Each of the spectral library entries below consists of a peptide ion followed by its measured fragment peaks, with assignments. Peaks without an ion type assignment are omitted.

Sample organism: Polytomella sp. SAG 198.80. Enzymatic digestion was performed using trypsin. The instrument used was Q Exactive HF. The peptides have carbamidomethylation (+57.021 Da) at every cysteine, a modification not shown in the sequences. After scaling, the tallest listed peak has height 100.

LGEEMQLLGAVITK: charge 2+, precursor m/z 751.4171
(701.455,100) y7;
(571.346,88) y6-NH3;
(814.537,78) y8;
(588.371,71) y6;
(942.595,60) y9;
(129.102,43) y1-H2O;
(429.196,31) b4;
(361.243,27) y3;
(248.160,24) y2;
(147.113,23) y1;
(130.087,10) y1-NH3;
(300.153,10) b3
ID confidence: very strong, 99%

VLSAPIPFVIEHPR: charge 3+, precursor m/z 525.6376
(994.539,100) y8;
(750.425,18) y6;
(897.483,14) y7;
(651.357,12) y5;
(497.773,11) y8^2;
(538.271,6) y4;
(185.164,5) a2;
(120.080,5) immonium F;
(183.149,4) internal PI-CO;
(409.228,3) y3;
(245.127,3) internal PF;
(213.158,2) b2;
(217.132,2) internal PF-CO;
(201.122,2) internal LS;
(344.193,2) internal PFV;
(256.127,2) internal SAP;
(175.117,2) y1;
(272.170,2) y2;
(211.143,2) internal PI
ID confidence: very strong, 99%

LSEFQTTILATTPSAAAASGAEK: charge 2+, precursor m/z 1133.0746
(959.473,100) y11;
(1345.690,95) y15;
(1232.602,89) y14;
(1161.566,55) y13;
(1060.520,31) y12;
(1559.816,27) y17;
(1458.765,23) y16;
(902.456,15) b8-H2O;
(789.378,14) b7-H2O;
(633.317,13) y7;
(562.280,12) y6;
(491.243,11) y5;
(704.350,8) y8;
(775.391,5) y9;
(312.153,4) b3-H2O;
(688.326,3) b6-H2O;
(807.391,3) b7;
(404.212,2) y4;
(587.278,2) b5-H2O;
(330.165,2) b3;
(276.133,2) internal FQ;
(477.227,2) b4;
(469.235,2) internal PSAAAA;
(605.289,2) b5;
(449.239,2) a4;
(364.149,2) internal SEF;
(327.164,2) internal PSAA;
(398.201,1) internal PSAAA
ID confidence: very strong, 99%

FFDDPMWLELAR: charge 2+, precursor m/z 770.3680
(1015.537,100) y8;
(1245.592,26) y10;
(787.446,15) y6;
(1130.570,14) y9;
(918.486,9) y7;
(601.367,7) y5;
(267.149,6) a2;
(120.081,5) immonium F;
(488.286,3) y4;
(359.241,2) y3;
(657.309,2) internal PMWLE;
(378.131,1) internal FDD;
(175.118,1) y1;
(415.181,1) internal PMW
ID confidence: very strong, 99%